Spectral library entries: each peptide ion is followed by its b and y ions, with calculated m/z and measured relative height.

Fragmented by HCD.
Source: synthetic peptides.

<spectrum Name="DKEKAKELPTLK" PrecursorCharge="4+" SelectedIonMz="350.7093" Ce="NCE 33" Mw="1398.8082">
<ms2>
  <p mz="147.113" intensity="100" ann="y(1)"/>
  <p mz="229.652" intensity="25" ann="y(4)^2"/>
  <p mz="244.129" intensity="15" ann="b(2)"/>
  <p mz="260.197" intensity="50" ann="y(2)"/>
  <p mz="277.152" intensity="2" ann="b(7)^3"/>
  <p mz="314.847" intensity="3" ann="b(8)^3"/>
  <p mz="347.198" intensity="3" ann="b(9)^3"/>
  <p mz="350.703" intensity="27" ann="b(6)^2"/>
  <p mz="361.245" intensity="47" ann="y(3)"/>
  <p mz="373.172" intensity="15" ann="b(3)"/>
  <p mz="414.763" intensity="7" ann="y(7)^2"/>
  <p mz="415.224" intensity="20" ann="b(7)^2"/>
  <p mz="458.297" intensity="29" ann="y(4)"/>
  <p mz="471.766" intensity="33" ann="b(8)^2"/>
  <p mz="501.267" intensity="5" ann="b(4)"/>
  <p mz="520.293" intensity="3" ann="b(9)^2"/>
  <p mz="572.304" intensity="7" ann="b(5)"/>
  <p mz="700.424" intensity="9" ann="y(6)"/>
  <p mz="829.441" intensity="4" ann="b(7)"/>
</ms2>
</spectrum>

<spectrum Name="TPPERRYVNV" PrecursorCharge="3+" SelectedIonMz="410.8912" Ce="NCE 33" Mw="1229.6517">
<ms2>
  <p mz="118.086" intensity="3" ann="y(1)"/>
  <p mz="199.108" intensity="5" ann="b(2)"/>
  <p mz="232.129" intensity="2" ann="y(2)"/>
  <p mz="331.198" intensity="1" ann="y(3)"/>
  <p mz="369.206" intensity="1" ann="b(6)^2"/>
  <p mz="403.735" intensity="10" ann="y(6)^2"/>
  <p mz="468.257" intensity="5" ann="y(7)^2"/>
  <p mz="500.272" intensity="2" ann="b(8)^2"/>
  <p mz="516.783" intensity="100" ann="y(8)^2"/>
  <p mz="557.294" intensity="9" ann="b(9)^2"/>
  <p mz="565.309" intensity="40" ann="y(9)^2"/>
  <p mz="650.362" intensity="1" ann="y(5)"/>
  <p mz="806.463" intensity="1" ann="y(6)"/>
  <p mz="900.469" intensity="2" ann="b(7)"/>
  <p mz="1032.558" intensity="1" ann="y(8)"/>
</ms2>
</spectrum>

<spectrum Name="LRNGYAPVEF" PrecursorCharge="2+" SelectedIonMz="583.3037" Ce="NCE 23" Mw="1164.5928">
<ms2>
  <p mz="166.086" intensity="35" ann="y(1)"/>
  <p mz="270.192" intensity="2" ann="b(2)"/>
  <p mz="295.129" intensity="28" ann="y(2)"/>
  <p mz="338.182" intensity="2" ann="b(6)^2"/>
  <p mz="386.709" intensity="47" ann="b(7)^2"/>
  <p mz="394.197" intensity="1" ann="y(3)"/>
  <p mz="436.243" intensity="24" ann="b(8)^2"/>
  <p mz="441.257" intensity="1" ann="b(4)"/>
  <p mz="491.250" intensity="47" ann="y(4)"/>
  <p mz="500.764" intensity="71" ann="b(9)^2"/>
  <p mz="562.287" intensity="10" ann="y(5)"/>
  <p mz="604.320" intensity="17" ann="b(5)"/>
  <p mz="675.357" intensity="98" ann="b(6)"/>
  <p mz="772.410" intensity="1" ann="b(7)"/>
  <p mz="871.478" intensity="100" ann="b(8)"/>
  <p mz="896.415" intensity="1" ann="y(8)"/>
  <p mz="1000.521" intensity="48" ann="b(9)"/>
</ms2>
</spectrum>

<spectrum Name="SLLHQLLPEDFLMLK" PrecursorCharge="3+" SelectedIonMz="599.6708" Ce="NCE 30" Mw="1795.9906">
<ms2>
  <p mz="147.113" intensity="18" ann="y(1)"/>
  <p mz="201.123" intensity="5" ann="b(2)"/>
  <p mz="260.197" intensity="8" ann="y(2)"/>
  <p mz="346.708" intensity="5" ann="b(6)^2"/>
  <p mz="391.237" intensity="10" ann="y(3)"/>
  <p mz="451.266" intensity="4" ann="b(4)"/>
  <p mz="496.760" intensity="79" ann="y(8)^2"/>
  <p mz="504.321" intensity="4" ann="y(4)"/>
  <p mz="579.325" intensity="26" ann="b(5)"/>
  <p mz="651.390" intensity="4" ann="y(5)"/>
  <p mz="692.409" intensity="88" ann="b(6)"/>
  <p mz="766.417" intensity="25" ann="y(6)"/>
  <p mz="805.493" intensity="25" ann="b(7)"/>
  <p mz="895.459" intensity="14" ann="y(7)"/>
  <p mz="992.512" intensity="100" ann="y(8)"/>
</ms2>
</spectrum>